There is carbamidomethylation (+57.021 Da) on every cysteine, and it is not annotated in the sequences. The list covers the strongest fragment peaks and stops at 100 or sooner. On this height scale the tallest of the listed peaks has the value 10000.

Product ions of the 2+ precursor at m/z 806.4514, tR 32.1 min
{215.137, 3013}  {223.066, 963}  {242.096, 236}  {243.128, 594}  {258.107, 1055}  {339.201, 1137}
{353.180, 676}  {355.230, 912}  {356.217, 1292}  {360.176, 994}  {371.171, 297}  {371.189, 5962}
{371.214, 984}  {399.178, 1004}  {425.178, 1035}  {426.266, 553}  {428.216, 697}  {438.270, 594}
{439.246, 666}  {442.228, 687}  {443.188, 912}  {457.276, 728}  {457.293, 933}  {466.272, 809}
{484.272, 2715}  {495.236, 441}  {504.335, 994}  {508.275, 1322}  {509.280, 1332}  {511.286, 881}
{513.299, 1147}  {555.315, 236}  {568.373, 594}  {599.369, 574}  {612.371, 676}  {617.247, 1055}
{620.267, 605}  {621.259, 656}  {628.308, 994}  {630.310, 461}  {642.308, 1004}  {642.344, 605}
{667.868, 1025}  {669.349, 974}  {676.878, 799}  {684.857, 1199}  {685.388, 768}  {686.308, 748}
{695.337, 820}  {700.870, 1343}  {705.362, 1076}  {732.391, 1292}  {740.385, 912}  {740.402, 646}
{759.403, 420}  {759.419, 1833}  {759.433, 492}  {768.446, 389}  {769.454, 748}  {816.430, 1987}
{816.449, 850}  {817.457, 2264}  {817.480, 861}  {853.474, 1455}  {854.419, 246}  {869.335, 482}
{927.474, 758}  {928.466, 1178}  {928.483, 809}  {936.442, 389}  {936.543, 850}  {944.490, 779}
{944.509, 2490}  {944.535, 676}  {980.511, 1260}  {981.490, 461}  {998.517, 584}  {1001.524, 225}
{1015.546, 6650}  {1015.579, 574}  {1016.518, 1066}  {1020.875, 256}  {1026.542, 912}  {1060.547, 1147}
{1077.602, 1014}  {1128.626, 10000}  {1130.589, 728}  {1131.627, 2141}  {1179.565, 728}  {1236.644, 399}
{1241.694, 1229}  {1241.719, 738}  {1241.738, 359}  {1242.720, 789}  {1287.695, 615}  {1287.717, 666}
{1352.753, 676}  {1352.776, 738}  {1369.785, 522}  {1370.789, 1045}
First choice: IEQIIAQGEQLIEK (confident, 99%)
Monoisotopic mass: 1610.8879 Da
Cleavages seen: 7 of 13
Source protein: Nesprin-1 (Syne1, Q6ZWR6)
Species: Mus musculus
Observed mass: 1610.888 Da
Fragment assignments:
| m/z | ion |
|---|---|
| 215.137 | a2 |
| 353.180 | b3-H2O |
| 356.217 | internal-LIE |
| 371.189 | b3 |
| 428.216 | internal-GEQL |
| 443.188 | internal-QGEQ |
| 466.272 | b4-H2O |
| 484.272 | b4 |
| 508.275 | y9^2 |
| 612.371 | y5-H2O |
| 676.878 | y12-NH3^2 |
| 685.388 | y12^2 |
| 759.419 | y6 |
| 816.449 | y7 |
| 853.474 | b8 |
| 927.474 | y8-NH3 |
| 928.483 | y8-NH3 isotope |
| 944.509 | y8 |
| 998.517 | y9-NH3 |
| 1015.546 | y9 |
| 1128.626 | y10 |
| 1241.719 | y11 |
| 1242.720 | y11 isotope |
| 1352.753 | y12-NH3 |
| 1369.785 | y12 |

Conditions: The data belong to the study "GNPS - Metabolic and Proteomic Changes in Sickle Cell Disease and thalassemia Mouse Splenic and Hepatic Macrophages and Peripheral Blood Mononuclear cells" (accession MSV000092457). Origin (species): Mus musculus. The study asks how macrophage metabolism and proteome are reprogrammed in two mouse models of beta-globin disorders: Berkeley sickle cell mice (Berk-ss) and beta-thalassemia mice (Hbbth3/+). Both are compared with background C57BL6/J mice. Spleen macrophages, liver macrophages and peripheral blood mononuclear cells were profiled by metabolomics and proteomics. Conditions of this sample: material: spleen macrophages; health: beta-thalassemia; genotype: Hbbth3/+ (heterozygous beta1/beta2 globin deletion). Proteins were subjected to digestion with trypsin. Mass spectrometer: timsTOF Pro 2.